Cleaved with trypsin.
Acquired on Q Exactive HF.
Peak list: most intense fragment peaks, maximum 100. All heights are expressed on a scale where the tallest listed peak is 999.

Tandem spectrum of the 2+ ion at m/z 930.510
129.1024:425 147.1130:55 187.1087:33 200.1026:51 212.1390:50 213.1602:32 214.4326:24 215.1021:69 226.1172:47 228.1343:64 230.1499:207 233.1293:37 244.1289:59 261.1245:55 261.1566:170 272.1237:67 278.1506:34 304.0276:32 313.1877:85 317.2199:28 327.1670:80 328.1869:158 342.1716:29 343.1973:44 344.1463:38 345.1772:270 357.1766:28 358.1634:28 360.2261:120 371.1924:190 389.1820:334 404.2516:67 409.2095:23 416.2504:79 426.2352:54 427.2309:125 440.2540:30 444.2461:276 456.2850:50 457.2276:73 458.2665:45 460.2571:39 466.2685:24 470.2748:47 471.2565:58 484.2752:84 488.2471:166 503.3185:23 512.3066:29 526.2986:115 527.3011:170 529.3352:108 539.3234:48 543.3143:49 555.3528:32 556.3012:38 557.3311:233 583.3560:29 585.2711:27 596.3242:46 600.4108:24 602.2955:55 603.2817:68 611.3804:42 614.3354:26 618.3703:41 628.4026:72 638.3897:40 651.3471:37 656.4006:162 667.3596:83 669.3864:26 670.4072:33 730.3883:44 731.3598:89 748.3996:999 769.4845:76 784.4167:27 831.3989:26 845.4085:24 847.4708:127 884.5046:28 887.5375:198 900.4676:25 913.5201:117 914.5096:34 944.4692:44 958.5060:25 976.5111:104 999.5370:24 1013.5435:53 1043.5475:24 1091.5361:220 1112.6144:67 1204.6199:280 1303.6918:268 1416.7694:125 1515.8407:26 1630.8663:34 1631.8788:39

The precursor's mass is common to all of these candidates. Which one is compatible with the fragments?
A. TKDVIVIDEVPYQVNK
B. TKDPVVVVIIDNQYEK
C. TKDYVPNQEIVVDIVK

Option A. Totals of matched b and y ions: 22 for A, 5 for B and 5 for C.

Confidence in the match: firm, 99%
Ions assigned: 129.1024 is y1-H2O, 147.1130 is y1, 187.1087 is DV-CO internal, 212.1390 is b2-H2O, 213.1602 is VI internal, 215.1021 is DV internal, 228.1343 is QV internal, 230.1499 is b2, 233.1293 is PY-CO internal, 244.1289 is y2-NH3, 261.1245 is PY internal, 261.1566 is y2, 327.1670 is b3-H2O, 328.1869 is DVI internal, 343.1973 is y3-NH3, 344.1463 is DEV internal, 345.1772 is b3, 358.1634 is IDE internal, 360.2261 is y3, 389.1820 is PYQ internal, 416.2504 is a4, 426.2352 is b4-H2O, 444.2461 is b4, 456.2850 is KDVI internal, 457.2276 is VIDE internal, 470.2748 is y4-H2O, 471.2565 is y4-NH3, 488.2471 is VPYQ internal, 529.3352 is a5, 539.3234 is b5-H2O, 557.3311 is b5, 602.2955 is PYQVN internal, 628.4026 is a6, 638.3897 is b6-H2O, 651.3471 is y5, 656.4006 is b6, 748.3996 is y6, 769.4845 is b7, 847.4708 is y7, 884.5046 is b8, 958.5060 is y8-H2O, 976.5111 is y8, 1013.5435 is b9, 1091.5361 is y9, 1112.6144 is b10, 1204.6199 is y10, 1303.6918 is y11, 1416.7694 is y12, 1515.8407 is y13, 1630.8663 is y14, 1631.8788 is y14 13C